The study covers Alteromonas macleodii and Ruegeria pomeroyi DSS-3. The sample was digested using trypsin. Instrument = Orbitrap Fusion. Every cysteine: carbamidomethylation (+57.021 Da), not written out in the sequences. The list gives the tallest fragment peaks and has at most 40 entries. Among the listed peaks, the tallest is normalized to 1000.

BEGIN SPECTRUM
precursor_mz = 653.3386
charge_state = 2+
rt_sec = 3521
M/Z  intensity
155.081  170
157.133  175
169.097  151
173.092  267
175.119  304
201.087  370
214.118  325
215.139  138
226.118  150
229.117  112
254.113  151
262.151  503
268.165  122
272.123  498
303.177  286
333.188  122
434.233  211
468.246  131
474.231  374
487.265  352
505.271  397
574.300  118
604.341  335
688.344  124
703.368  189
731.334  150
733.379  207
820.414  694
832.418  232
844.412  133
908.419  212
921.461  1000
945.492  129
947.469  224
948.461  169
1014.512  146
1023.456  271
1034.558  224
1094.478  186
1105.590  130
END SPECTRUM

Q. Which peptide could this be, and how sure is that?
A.
- EAALTSEVAGTTR, 90%

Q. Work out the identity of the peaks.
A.
173.092 → a(2)
175.119 → y(1)
201.087 → b(2)
215.139 → int. LT
229.117 → int. EV
254.113 → b(3)-H2O
272.123 → b(3)
434.233 → y(4)
468.246 → b(5)-H2O
487.265 → y(5)-H2O
505.271 → y(5)
604.341 → y(6)
733.379 → y(7)
820.414 → y(8)
921.461 → y(9)
1105.590 → y(11)

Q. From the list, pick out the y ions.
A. y1, y4, y5, y6, y7, y8, y9 and y11.